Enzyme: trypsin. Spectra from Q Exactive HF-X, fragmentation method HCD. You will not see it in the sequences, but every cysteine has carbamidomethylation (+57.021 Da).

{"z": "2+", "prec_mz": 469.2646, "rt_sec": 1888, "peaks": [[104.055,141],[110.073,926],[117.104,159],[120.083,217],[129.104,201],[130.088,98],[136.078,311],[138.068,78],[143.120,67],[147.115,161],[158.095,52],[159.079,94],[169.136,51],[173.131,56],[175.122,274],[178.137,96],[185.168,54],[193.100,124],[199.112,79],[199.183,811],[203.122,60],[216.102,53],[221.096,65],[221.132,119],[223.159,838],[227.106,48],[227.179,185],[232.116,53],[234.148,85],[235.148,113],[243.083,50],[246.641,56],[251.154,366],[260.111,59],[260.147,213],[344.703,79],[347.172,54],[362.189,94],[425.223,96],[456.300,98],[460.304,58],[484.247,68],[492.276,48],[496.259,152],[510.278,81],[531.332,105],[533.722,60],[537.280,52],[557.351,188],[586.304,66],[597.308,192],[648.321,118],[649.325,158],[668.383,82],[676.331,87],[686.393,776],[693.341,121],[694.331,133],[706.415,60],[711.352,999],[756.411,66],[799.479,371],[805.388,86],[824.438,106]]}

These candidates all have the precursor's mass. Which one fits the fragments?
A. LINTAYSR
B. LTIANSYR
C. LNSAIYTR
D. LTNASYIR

A, sequence LINTAYSR.

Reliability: 99%
Assignments:
136.078: immonium Y
158.095: y1-NH3+
175.122: y1+
199.183: a2+
227.179: b2+
347.172: y6-H2O++
425.223: y3+
496.259: y4+
597.308: y5+
693.341: y6-H2O+
694.331: y6-NH3+
711.352: y6+
824.438: y7+
Likely co-fragmented peptide: HIETPLAR [z=2] - b2+ 251.154, y4+ 456.300, y5+ 557.351, y6+ 686.393, y7+ 799.479